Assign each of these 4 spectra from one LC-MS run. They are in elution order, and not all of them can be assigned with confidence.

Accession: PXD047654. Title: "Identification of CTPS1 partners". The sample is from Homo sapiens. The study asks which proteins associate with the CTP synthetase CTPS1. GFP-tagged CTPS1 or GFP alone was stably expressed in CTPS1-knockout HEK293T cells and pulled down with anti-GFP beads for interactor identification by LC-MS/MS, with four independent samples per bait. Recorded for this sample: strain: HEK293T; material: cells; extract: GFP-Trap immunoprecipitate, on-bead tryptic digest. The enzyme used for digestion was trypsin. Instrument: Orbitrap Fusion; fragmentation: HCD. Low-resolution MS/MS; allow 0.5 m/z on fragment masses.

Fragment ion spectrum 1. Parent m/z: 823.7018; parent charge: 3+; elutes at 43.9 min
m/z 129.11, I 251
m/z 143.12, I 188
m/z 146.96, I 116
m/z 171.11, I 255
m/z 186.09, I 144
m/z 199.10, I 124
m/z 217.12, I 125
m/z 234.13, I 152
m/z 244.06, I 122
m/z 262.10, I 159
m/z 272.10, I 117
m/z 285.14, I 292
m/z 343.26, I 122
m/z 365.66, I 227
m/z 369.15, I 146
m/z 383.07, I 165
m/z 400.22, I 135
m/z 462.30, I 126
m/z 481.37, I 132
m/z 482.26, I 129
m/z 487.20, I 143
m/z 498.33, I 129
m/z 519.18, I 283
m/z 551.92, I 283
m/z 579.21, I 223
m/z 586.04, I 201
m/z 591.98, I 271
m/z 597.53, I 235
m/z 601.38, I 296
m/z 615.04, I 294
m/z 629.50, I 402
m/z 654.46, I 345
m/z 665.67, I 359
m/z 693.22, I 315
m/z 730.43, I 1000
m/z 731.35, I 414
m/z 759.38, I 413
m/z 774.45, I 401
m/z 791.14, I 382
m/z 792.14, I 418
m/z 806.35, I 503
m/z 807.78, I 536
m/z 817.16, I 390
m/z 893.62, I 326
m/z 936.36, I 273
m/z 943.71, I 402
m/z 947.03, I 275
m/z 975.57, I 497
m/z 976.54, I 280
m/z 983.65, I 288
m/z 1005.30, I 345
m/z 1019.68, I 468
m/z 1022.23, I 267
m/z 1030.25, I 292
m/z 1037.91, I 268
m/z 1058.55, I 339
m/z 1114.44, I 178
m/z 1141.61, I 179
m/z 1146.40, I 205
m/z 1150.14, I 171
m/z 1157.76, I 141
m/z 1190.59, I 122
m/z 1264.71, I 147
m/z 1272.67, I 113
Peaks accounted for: 146.96 is y1, 234.13 is y2, 730.43 is y6, 365.66 is y6^2, 665.67 is y11^2, 975.57 is y16^2, 171.11 is b2, 285.14 is b3, 519.18 is b5, 129.11 is y1-H2O, 143.12 is a2 or b3^2, 487.20 is y4-NH3 or y8^2, 731.35 is y6 isotope
Sequence: VANFSNM(ox)DEDDIELEPERNSK as its M+1 isotope
Confidence: 0.85
Modified residues: oxidation on M7
Formula: C101H158N28O42S
Explained intensity: 25%
Bond coverage: 7 of 20
From protein: Chromodomain-helicase-DNA-binding protein 1 (CHD1, O14646)
Measured neutral mass: 2468.084 Da (M+1 peak)

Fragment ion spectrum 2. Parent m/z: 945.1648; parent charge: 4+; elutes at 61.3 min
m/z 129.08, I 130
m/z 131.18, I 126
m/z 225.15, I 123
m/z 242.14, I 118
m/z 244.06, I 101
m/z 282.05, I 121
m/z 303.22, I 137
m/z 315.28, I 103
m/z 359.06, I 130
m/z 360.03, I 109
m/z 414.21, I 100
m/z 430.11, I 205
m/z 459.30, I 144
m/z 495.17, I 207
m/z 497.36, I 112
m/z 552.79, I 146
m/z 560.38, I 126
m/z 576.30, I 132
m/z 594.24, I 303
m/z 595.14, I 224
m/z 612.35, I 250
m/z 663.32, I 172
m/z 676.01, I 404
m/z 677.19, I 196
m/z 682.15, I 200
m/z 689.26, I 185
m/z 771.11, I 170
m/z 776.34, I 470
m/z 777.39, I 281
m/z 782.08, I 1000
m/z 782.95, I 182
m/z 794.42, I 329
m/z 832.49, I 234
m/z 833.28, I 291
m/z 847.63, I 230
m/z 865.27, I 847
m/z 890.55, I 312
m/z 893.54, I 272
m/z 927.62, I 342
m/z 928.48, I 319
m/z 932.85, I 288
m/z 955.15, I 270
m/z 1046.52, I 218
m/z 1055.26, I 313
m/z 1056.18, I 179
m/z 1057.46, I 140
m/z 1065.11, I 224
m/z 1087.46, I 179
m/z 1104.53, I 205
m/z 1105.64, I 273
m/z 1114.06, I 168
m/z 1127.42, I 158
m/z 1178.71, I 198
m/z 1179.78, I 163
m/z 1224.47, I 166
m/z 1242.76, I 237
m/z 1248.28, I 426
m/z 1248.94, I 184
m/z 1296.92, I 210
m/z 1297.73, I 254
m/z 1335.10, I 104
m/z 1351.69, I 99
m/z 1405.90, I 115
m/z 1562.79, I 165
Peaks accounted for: 303.22 is y2, 560.38 is y4, 689.26 is y5, 776.34 is y6, 1104.53 is y9, 552.79 is y9^2, 676.01 is y11^2, 1562.79 is y13, 782.08 is y13^2, 1178.71 is y19^2, 1242.76 is y21^2, 495.17 is b6, 594.24 is b7, 794.42 is b9, 865.27 is b10, 497.36 is b11^2, 612.35 is b13^2, 1351.69 is b15, 414.21 is y3-H2O, 1087.46 is y9-NH3, 576.30 is b7-H2O, 663.32 is b8-H2O, 131.18 is a2, 777.39 is y6 isotope
Sequence: ASAGHAVSIAQDDAGADDW(diox)ETDPDFVNDVSEKEQR
Confidence: 0.35
Measured neutral mass: 3776.630 Da

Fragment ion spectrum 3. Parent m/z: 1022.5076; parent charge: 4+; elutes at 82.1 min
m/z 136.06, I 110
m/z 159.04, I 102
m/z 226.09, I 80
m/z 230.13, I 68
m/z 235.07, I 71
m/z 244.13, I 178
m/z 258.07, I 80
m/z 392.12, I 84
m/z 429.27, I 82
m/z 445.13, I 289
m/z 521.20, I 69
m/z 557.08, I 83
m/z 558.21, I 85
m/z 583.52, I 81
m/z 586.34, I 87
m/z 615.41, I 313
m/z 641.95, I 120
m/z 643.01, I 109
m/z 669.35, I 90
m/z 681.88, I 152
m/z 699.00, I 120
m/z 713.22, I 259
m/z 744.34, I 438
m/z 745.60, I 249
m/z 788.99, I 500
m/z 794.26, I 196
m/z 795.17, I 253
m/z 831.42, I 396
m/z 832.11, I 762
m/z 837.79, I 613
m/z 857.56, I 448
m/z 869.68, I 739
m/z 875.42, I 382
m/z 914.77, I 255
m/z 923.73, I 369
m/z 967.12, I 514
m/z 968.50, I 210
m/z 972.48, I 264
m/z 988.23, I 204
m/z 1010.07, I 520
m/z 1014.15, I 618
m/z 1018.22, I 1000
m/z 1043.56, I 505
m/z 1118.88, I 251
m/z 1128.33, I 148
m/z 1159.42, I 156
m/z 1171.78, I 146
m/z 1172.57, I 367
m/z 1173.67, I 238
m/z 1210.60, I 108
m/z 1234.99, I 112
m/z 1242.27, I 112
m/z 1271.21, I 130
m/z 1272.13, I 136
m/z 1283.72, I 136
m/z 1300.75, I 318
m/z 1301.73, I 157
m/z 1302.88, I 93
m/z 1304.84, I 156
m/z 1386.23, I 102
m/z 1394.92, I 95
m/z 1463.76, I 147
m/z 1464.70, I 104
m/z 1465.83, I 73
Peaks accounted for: 244.13 is y2, 615.41 is y6, 744.34 is y7, 857.56 is y8, 429.27 is y8^2, 1043.56 is y9, 1172.57 is y10, 1300.75 is y11, 1463.76 is y12, 788.99 is y13^2, 967.12 is y16^2, 837.79 is b22^3, 875.42 is b23^3, 972.48 is b25^3, 226.09 is y2-H2O, 1283.72 is y11-NH3, 258.07 is b2-H2O, 445.13 is y4 or b4-NH3, 558.21 is y5 or b5-NH3, 1271.21 is y22^2 or y33^3, 136.06 is Imm-Y, 159.04 is Imm-W, 1173.67 is y10 isotope, 1301.73 is y11 isotope, 1464.70 is y12 isotope
Sequence: QM(ox)EGIYADIPVRRPESSAHVQELYQEWLEGINSPK as its M+1 isotope
Confidence: 0.90
Modified residues: oxidation on M2
Formula: C180H277N49O58S
Explained intensity: 43%
Bond coverage: 10 of 34
From protein: Nuclear prelamin A recognition factor (NARF, Q9UHQ1)
Measured neutral mass: 4086.001 Da (M+1 peak)

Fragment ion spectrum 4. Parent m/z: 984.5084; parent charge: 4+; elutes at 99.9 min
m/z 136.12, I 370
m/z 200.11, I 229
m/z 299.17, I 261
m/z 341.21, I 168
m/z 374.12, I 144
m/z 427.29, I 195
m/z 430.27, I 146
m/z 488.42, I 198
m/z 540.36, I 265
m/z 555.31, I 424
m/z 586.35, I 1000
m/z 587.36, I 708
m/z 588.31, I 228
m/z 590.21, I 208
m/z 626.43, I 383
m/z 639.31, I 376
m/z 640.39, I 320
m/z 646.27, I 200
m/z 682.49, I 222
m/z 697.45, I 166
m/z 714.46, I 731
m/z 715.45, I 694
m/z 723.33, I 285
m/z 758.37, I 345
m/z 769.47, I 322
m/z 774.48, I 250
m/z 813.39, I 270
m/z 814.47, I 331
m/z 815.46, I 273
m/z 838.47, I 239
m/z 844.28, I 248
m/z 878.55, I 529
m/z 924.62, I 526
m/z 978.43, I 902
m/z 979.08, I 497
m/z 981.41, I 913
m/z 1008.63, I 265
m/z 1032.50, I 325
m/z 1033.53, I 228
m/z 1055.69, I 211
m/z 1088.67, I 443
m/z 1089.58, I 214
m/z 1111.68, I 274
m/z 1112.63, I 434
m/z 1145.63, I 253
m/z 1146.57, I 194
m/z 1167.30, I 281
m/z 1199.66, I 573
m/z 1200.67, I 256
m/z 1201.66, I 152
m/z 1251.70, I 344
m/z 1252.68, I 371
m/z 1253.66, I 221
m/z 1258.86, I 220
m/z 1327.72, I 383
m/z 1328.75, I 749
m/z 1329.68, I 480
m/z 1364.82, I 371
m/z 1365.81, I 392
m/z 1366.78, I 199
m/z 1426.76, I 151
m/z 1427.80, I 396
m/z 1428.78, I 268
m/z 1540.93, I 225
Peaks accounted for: 430.27 is y4, 646.27 is y6, 774.48 is y7, 1032.50 is y9, 1145.63 is y10, 1258.86 is y11, 924.62 is y16^2, 878.55 is b8, 488.42 is b9^2, 1088.67 is b10, 1251.70 is b11, 626.43 is b11^2, 1364.82 is b12, 200.11 is y2-H2O, 1008.63 is y18^2 or b18^2, 136.12 is Imm-Y, 1033.53 is y9 isotope, 1089.58 is b10 isotope, 1146.57 is y10 isotope, 1365.81 is b12 isotope
Sequence: LTLLHNGEPLYIPVTQEPAPM(ox)TEDLLEEQSEVLAK as its M+1 isotope
Confidence: 0.90
Modified residues: oxidation on M21
Formula: C175H281N41O59S
Explained intensity: 27%
Bond coverage: 12 of 34
From protein: Rab3 GTPase-activating protein catalytic subunit (RAB3GAP1, Q15042)
Measured neutral mass: 3934.004 Da (M+1 peak)